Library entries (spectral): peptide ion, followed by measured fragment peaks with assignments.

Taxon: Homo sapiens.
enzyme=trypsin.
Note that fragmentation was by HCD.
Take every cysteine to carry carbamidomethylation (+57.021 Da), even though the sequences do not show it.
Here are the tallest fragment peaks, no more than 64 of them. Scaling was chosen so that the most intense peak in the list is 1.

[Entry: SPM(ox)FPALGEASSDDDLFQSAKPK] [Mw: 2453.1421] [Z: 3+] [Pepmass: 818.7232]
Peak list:
m=120.081 i=0.16 "imm. F",
m=129.103 i=0.25 "y1-H2O+",
m=157.097 i=0.15 "a2+",
m=169.097 i=0.10,
m=175.119 i=0.13,
m=185.092 i=0.10 "b2+",
m=186.088 i=0.10,
m=199.071 i=0.11,
m=224.103 i=0.10,
m=226.155 i=0.10 "y2-H2O+",
m=244.166 i=0.56 "y2+",
m=245.096 i=0.17,
m=262.119 i=0.13,
m=267.116 i=0.19,
m=268.128 i=0.12 "b3-CH4SO+",
m=270.109 i=0.36 "int. EAS-H2O",
m=288.120 i=0.37 "int. EAS",
m=314.116 i=0.09 "b3-H2O+",
m=332.128 i=0.31 "b3+",
m=341.181 i=0.21,
m=359.192 i=0.15,
m=369.176 i=0.15,
m=372.260 i=0.12 "y3+",
m=375.236 i=0.16,
m=409.190 i=0.11,
m=451.201 i=0.29 "a4+",
m=468.246 i=0.13 "int. PALGE",
m=479.195 i=0.41 "b4+",
m=530.333 i=0.25 "y5+",
m=602.359 i=0.26,
m=647.284 i=0.10 "b6+",
m=658.391 i=0.20 "y6+",
m=689.396 i=0.47,
m=719.348 i=0.10 "y13++",
m=761.376 i=0.10,
m=790.048 i=0.16,
m=805.456 i=0.33 "y7+",
m=820.420 i=0.12,
m=847.895 i=0.18 "y16++",
m=875.474 i=0.23,
m=904.445 i=0.19 "y17++",
m=918.546 i=0.12 "y8+",
m=932.493 i=0.69,
m=933.500 i=0.82,
m=946.433 i=0.18 "b9+",
m=979.472 i=0.12 "y19-H2O++",
m=988.485 i=1.00 "y19++",
m=1033.557 i=0.12 "y9+",
m=1062.023 i=0.13 "y20++",
m=1062.521 i=0.28 "y20++ M+1",
m=1063.534 i=0.38,
m=1064.538 i=0.69,
m=1148.596 i=0.15 "y10+",
m=1191.596 i=0.10,
m=1192.593 i=0.21,
m=1232.578 i=0.10,
m=1248.625 i=0.28,
m=1249.622 i=0.97,
m=1263.615 i=0.11 "y11+",
m=1348.688 i=0.11,
m=1350.661 i=0.14 "y12+",
m=1437.693 i=0.18 "y13+",
m=1508.725 i=0.13 "y14+",
m=1509.735 i=0.14 "y14+ M+1"
$$$$
Confidence: 0.99

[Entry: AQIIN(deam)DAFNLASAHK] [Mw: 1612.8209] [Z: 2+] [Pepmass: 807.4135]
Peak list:
m=120.081 i=0.05 "imm. F",
m=129.102 i=0.21 "y1-H2O+",
m=130.086 i=0.02 "y1-NH3+",
m=133.916 i=0.02,
m=136.076 i=0.03,
m=147.113 i=0.09 "y1+",
m=155.082 i=0.02,
m=175.119 i=0.03,
m=183.076 i=0.17 "b2-NH3+",
m=199.180 i=0.04,
m=200.103 i=1.00 "b2+",
m=201.464 i=0.02,
m=213.186 i=0.02,
m=215.139 i=0.03,
m=223.212 i=0.02,
m=242.150 i=0.03 "int. QI",
m=244.166 i=0.09,
m=263.019 i=0.02,
m=266.161 i=0.03 "y2-H2O+",
m=284.172 i=0.03 "y2+",
m=312.324 i=0.02,
m=313.187 i=0.34 "b3+",
m=398.274 i=0.02,
m=404.385 i=0.03,
m=442.241 i=0.04 "y4+",
m=505.213 i=0.02,
m=513.277 i=0.05 "y5+",
m=562.563 i=0.02,
m=626.364 i=0.02 "y6+",
m=707.263 i=0.04,
m=707.322 i=0.03,
m=740.404 i=0.05 "y7+",
m=749.466 i=0.09,
m=887.471 i=0.03 "y8+",
m=958.507 i=0.10 "y9+",
m=1032.545 i=0.04,
m=1073.534 i=0.05 "y10+",
m=1083.169 i=0.02,
m=1103.582 i=0.04,
m=1132.760 i=0.03,
m=1170.553 i=0.03 "y11-H2O+",
m=1174.623 i=0.03,
m=1188.559 i=0.32 "y11+",
m=1301.643 i=0.18 "y12+",
m=1321.684 i=0.05,
m=1415.731 i=0.05,
m=1484.745 i=0.04
$$$$
Confidence: 0.99

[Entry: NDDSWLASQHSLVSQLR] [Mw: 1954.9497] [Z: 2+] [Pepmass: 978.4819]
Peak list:
m=101.071 i=0.17 "imm. Q",
m=110.072 i=0.28 "imm. H",
m=120.081 i=0.34,
m=129.103 i=0.41,
m=130.086 i=0.09,
m=133.043 i=0.15,
m=136.076 i=0.27,
m=138.055 i=0.18,
m=147.113 i=0.25,
m=159.092 i=0.21 "imm. W",
m=175.119 i=0.49 "y1+",
m=207.113 i=0.21,
m=215.139 i=0.15,
m=230.077 i=0.19 "b2+",
m=235.107 i=0.15,
m=235.119 i=0.16,
m=260.197 i=0.19,
m=288.203 i=0.14 "y2+",
m=414.124 i=0.17 "b4-H2O+",
m=432.136 i=0.38 "b4+",
m=445.278 i=0.13,
m=455.261 i=0.19,
m=486.257 i=0.33,
m=503.295 i=0.51 "y4+",
m=577.307 i=0.14,
m=590.219 i=0.19 "a5+",
m=600.204 i=0.26 "b5-H2O+",
m=602.362 i=0.26 "y5+",
m=613.334 i=0.17 "y11++",
m=615.205 i=0.18,
m=616.332 i=0.28,
m=618.211 i=0.17 "b5+",
m=652.342 i=0.09,
m=661.334 i=0.15,
m=669.877 i=0.18 "y12++",
m=715.445 i=0.19 "y6+",
m=731.297 i=0.22 "b6+",
m=762.917 i=0.14 "y13++",
m=802.477 i=0.52 "y7+",
m=806.429 i=0.22 "y14++",
m=828.410 i=0.15,
m=835.402 i=0.35,
m=864.448 i=0.18,
m=939.539 i=0.70 "y8+",
m=957.514 i=0.16,
m=958.376 i=0.15,
m=960.378 i=0.17,
m=969.482 i=0.52 "p-H2O++",
m=1001.562 i=0.14,
m=1067.601 i=0.31 "y9+",
m=1068.592 i=0.09,
m=1154.489 i=0.12 "b10+",
m=1154.627 i=0.86 "y10+",
m=1188.485 i=0.18,
m=1225.667 i=1.00 "y11+",
m=1290.651 i=0.17,
m=1315.553 i=0.18,
m=1316.554 i=0.28,
m=1338.755 i=0.48 "y12+",
m=1361.687 i=0.30,
m=1402.581 i=0.23,
m=1403.581 i=0.28,
m=1460.752 i=0.17,
m=1524.827 i=0.09 "y13+"
$$$$
Confidence: 0.99